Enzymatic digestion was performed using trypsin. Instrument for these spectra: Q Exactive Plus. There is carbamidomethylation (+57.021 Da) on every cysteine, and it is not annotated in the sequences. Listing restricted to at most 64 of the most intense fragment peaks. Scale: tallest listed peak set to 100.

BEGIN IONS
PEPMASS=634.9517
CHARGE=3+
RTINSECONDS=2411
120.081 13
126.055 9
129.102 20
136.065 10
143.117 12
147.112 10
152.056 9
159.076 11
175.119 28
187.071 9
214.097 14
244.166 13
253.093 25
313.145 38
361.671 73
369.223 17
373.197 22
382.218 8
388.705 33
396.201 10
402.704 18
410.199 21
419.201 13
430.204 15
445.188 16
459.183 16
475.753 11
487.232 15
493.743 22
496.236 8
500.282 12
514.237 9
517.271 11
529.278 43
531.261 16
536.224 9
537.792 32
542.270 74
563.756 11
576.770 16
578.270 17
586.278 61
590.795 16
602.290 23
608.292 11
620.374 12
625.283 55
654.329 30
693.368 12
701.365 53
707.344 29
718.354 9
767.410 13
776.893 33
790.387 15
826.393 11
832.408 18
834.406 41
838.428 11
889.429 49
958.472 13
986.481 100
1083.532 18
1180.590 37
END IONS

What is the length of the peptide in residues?
Its length is 16 residues.

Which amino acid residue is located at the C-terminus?
Arginine (R).

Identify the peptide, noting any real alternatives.
HDFRS(+79.97)PPPGMGLNQNR
Confidence: near certain, 99%

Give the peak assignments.
175.119 -> y1 | 531.261 -> y4 | 701.365 -> y6 | 832.408 -> y7 | 889.429 -> y8 | 986.481 -> y9 | 493.743 -> y9^2+ | 1083.532 -> y10 | 542.270 -> y10^2+ | 1180.590 -> y11 | 590.795 -> y11^2+ | 253.093 -> b2 | 459.183 -> b7^2+ | 536.224 -> b9^2+ | 514.237 -> y4-NH3 | 776.893 -> y14-H3PO4^2+ | 834.406 -> y15-H3PO4^2+ | 625.283 -> b5-H3PO4 | 313.145 -> b5-H3PO4^2+ | 361.671 -> b6-H3PO4^2+ | 410.199 -> b7-H3PO4^2+ | 487.232 -> b9-H3PO4^2+ | 602.290 -> parent-H3PO4^3+ | 419.201 -> internal DFR | 120.081 -> F immonium

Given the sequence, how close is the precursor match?
Calculated m/z: 634.9525; error: -1.2 ppm.

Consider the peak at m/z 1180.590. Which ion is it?
The peak at m/z 1180.590 is the ion y11, which here means the last 11 residues (PPPGMGLNQNR), charge 1+.